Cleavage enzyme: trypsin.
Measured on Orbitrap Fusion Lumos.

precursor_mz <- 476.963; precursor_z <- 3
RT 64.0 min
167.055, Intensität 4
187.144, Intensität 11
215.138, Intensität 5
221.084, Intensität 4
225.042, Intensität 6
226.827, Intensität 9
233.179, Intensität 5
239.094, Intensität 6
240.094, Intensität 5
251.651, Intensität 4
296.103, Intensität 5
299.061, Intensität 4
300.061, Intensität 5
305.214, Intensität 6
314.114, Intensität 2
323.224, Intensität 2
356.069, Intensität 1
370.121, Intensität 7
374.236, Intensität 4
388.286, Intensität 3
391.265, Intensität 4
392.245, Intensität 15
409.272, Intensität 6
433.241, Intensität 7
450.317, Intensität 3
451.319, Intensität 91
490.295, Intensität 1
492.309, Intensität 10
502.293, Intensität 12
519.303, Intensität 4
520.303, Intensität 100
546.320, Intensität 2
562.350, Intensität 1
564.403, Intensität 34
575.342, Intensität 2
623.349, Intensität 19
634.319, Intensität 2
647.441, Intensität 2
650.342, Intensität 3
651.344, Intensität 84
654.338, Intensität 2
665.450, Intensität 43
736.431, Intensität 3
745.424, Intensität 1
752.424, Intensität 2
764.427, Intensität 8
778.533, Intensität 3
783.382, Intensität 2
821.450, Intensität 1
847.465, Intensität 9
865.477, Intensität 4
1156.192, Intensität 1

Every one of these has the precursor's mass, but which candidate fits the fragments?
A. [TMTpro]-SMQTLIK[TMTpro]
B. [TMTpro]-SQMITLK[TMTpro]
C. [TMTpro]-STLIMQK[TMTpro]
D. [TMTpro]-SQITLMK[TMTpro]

(B)
How many b and y ions match? 6 for A, 9 for B, 2 for C and 3 for D.

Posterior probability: 99%
Peaks accounted for: b2 520.30 | y1 451.32 | b3 651.34 | y3 665.45 | y2 564.40 | a3 623.35 | b1 392.25 | b2-H2O 502.29 | internal IT-CO 187.14 | a2 492.31 | b5-H2O 847.47 | b4 764.43 | whole tag 305.21 | internal IT 215.14 | b5 865.48 | y4 778.53 | a4 736.43 | b3-NH3 634.32 | y3-H2O 647.44